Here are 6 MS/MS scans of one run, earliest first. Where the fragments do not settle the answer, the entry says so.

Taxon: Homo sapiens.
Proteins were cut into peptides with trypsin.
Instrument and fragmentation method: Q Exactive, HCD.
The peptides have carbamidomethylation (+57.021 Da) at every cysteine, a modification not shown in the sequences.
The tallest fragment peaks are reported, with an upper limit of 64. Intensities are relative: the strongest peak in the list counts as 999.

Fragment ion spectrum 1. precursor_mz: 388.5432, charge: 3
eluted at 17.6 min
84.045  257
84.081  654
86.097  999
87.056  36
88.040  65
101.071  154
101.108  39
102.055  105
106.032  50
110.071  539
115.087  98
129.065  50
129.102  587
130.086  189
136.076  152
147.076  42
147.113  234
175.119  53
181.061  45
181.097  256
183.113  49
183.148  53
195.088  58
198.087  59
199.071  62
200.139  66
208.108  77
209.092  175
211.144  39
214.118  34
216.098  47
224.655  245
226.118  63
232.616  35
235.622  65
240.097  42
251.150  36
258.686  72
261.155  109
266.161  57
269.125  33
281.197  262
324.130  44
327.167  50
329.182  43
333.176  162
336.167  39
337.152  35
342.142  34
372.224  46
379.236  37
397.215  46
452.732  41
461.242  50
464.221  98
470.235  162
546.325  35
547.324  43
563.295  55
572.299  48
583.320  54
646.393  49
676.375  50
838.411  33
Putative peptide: QPQQVIHGEK
Estimated confidence: 99%
Other candidates: none
Theoretical neutral mass: 1162.6095 Da
Intensity explained: 66%
Residues the ladder does not order: Q1-P2, Q3-V5, G8-E9
Marked peaks: L/I immonium at 86.097, K-NH3 immonium at 84.081, y1-H2O at 129.102, H immonium at 110.071, E-H2O immonium at 84.045, y1 at 147.113, y1-NH3 at 130.086, b2-NH3 at 209.092, y4 at 470.235, y3 at 333.176, a1 at 101.071, E immonium at 102.055, b4-H2O at 464.221, b2-H2O at 208.108, y4++ at 235.622, b2 at 226.118, internal-HG at 195.088, b5-H2O at 563.295, y5 at 583.320, y8-NH3++ at 461.242, b6-H2O at 676.375, y7-NH3++ at 397.215, internal-HGE at 324.130, K immonium at 101.108, b3-H2O at 336.167, internal-IH at 251.150, b3-NH3 at 337.152

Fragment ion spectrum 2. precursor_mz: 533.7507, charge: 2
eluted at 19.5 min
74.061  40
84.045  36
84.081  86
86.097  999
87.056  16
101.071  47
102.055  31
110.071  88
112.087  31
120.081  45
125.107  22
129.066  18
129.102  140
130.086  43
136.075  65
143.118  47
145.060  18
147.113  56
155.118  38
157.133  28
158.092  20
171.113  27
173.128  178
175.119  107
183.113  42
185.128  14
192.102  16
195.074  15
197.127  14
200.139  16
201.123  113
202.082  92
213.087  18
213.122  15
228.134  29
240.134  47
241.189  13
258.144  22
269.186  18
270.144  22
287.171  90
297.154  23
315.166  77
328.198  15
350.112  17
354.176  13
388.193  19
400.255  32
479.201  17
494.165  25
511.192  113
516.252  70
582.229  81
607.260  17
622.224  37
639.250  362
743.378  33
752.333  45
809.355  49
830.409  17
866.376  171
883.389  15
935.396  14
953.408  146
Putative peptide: KEGQQSSM[Oxidation]R
Estimated confidence: 90%
Other candidates: none
Theoretical neutral mass: 1065.4873 Da
Intensity explained: 17%
Residues the ladder does not order: K1-E2, Q4-M8
Marked peaks: y1 at 175.119, a3 at 287.171, K-NH3 immonium at 84.081, b3 at 315.166, y7 at 809.355, b2-H2O at 240.134, Q immonium at 101.071, y6 at 752.333, E-H2O immonium at 84.045, E immonium at 102.055, R-NH3 immonium at 112.087, b3-H2O at 297.154, b2 at 258.144, y1-NH3 at 158.092

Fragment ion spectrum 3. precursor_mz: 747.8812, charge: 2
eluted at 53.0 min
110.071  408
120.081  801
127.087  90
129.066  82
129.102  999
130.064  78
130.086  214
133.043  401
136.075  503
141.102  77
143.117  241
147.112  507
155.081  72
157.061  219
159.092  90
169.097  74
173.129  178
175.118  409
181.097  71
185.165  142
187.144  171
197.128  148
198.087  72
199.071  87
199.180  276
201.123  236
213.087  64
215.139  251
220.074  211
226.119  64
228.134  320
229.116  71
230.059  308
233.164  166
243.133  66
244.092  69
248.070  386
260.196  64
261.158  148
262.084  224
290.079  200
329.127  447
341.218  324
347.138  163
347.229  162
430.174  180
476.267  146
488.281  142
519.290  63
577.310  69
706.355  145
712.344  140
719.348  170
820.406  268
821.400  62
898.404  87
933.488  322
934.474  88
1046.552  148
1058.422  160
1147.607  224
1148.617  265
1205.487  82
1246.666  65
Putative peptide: not identified

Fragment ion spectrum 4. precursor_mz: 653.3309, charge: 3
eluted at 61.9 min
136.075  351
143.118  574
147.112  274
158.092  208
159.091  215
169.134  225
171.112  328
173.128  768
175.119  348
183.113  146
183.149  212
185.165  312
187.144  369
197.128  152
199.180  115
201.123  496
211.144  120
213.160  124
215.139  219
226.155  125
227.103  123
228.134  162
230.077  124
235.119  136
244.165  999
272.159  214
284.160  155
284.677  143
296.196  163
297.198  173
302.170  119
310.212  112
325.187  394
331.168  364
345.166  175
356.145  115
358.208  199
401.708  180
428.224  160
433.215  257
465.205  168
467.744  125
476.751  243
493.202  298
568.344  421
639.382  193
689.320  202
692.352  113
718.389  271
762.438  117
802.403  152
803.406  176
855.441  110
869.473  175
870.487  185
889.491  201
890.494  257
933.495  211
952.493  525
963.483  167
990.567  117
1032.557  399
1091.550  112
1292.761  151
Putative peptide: no peptide assigned

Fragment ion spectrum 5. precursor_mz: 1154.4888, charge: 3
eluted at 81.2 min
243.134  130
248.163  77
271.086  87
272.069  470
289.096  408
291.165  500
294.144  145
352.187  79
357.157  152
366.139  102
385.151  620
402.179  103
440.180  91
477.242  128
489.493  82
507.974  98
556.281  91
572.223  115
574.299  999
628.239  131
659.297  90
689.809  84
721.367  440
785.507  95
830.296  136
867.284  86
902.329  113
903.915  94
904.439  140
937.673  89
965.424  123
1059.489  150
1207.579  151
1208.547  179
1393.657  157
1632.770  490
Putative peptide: QCLEDSDAGASNEYDSSPAAWNKEDFPWSGK
Estimated confidence: 90%
Other candidates: none
Theoretical neutral mass: 3460.4426 Da
Intensity explained: 75%
Residues the ladder does not order: Q1-C2, E4-D15, P18-A20, N22-K23, E24-D25, S29-K31
Marked peaks: y5 at 574.299, b3-NH3 at 385.151, y3 at 291.165, y14 at 1632.770, b2-NH3 at 272.069, y6 at 721.367, b2 at 289.096, y11 at 1393.657, y10 at 1207.579, b7-H2O at 830.296, b5-H2O at 628.239, internal-LE at 243.134, y4 at 477.242, y8 at 965.424, b8-NH3 at 902.329, b3 at 402.179, y16++ at 903.915, y5-H2O at 556.281, b2-H2O at 271.086, y6-H2O++ at 352.187

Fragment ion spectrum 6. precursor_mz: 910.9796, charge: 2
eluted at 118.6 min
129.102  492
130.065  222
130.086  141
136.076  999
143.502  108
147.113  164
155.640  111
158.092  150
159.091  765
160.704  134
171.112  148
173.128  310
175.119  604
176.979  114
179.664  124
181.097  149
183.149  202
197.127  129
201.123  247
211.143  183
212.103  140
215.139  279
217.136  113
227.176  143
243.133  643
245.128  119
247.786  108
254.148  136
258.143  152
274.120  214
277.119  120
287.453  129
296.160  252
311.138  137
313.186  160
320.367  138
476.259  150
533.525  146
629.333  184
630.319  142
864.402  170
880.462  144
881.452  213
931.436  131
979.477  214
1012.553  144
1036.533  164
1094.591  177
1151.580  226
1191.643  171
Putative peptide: not identified